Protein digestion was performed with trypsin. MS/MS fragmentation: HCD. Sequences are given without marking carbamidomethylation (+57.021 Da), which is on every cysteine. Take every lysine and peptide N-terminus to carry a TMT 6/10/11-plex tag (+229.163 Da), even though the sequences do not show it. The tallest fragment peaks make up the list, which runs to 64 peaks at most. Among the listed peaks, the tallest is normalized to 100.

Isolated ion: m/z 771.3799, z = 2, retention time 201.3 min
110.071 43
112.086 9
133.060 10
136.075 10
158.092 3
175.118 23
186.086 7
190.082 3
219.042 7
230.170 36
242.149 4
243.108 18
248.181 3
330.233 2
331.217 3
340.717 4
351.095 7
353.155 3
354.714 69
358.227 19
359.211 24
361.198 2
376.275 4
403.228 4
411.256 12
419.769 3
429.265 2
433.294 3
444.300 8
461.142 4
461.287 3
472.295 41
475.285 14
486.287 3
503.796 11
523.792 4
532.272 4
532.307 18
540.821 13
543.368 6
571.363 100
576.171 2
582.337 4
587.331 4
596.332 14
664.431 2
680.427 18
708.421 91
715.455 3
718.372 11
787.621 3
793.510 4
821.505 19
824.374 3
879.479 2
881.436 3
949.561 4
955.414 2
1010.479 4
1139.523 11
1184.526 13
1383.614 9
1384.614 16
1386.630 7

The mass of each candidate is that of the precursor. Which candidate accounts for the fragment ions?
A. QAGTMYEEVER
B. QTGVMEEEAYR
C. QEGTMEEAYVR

Answer: A
b and y ions matched: 14 for A, 3 for B and 3 for C.

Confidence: 99%
Peak labels:
- 175.12: y1
- 403.23: y3
- 532.27: y4
- 824.37: y6
- 955.41: y7
- 1184.53: y10
- 358.23: b1
- 429.27: b2
- 486.29: b3
- 587.33: b4
- 718.37: b5
- 881.44: b6
- 1010.48: b7
- 1139.52: b8
- 158.09: y1-NH3
- 411.26: b2-H2O
- 330.23: a1
- 112.09: Imm-R-NH3
- 136.08: Imm-Y
- 230.17: intact tag